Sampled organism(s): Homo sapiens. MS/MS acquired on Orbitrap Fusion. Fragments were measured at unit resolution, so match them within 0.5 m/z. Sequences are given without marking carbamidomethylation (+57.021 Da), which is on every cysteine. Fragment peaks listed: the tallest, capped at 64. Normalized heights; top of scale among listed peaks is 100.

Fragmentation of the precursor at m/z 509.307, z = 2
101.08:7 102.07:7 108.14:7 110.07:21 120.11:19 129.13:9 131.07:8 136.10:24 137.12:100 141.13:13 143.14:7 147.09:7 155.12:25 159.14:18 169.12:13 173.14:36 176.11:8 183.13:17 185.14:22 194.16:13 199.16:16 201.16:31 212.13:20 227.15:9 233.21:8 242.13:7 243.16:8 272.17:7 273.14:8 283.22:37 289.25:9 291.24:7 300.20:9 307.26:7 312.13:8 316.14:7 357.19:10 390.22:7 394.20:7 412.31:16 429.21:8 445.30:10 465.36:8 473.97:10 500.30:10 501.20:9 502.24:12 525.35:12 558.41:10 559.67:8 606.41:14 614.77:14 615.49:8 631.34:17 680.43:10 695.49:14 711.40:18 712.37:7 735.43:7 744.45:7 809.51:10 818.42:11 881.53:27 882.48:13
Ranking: {"K[Label:13C(6)15N(2)]GIWLEAGK[Label:13C(6)15N(2)]": "very high, 99%"}
Modified residues: a heavy SILAC label on K1 and a heavy SILAC label on K9
Monoisotopic mass: 1016.5990 Da
Backbone bonds with an ion: 8 of 8
Protein: Talin-1 (TLN1, Q9Y490)
Protein positions: 58-66
Species: Homo sapiens
Measured neutral mass: 1016.599 Da
Fragment annotation: 137.12 y1-H2O; 155.12 y1; 159.14 immonium W; 176.11 b2-H2O; 194.16 b2; 212.13 y2; 283.22 y3; 289.25 b3-H2O; 307.26 b3; 394.20 y4-H2O; 412.31 y4; 465.36 a4; 500.30 precursor-H2O++; 525.35 y5; 606.41 b5; 711.40 y6; 712.37 y6 M+1; 735.43 b6; 881.53 y8; 882.48 y8 M+1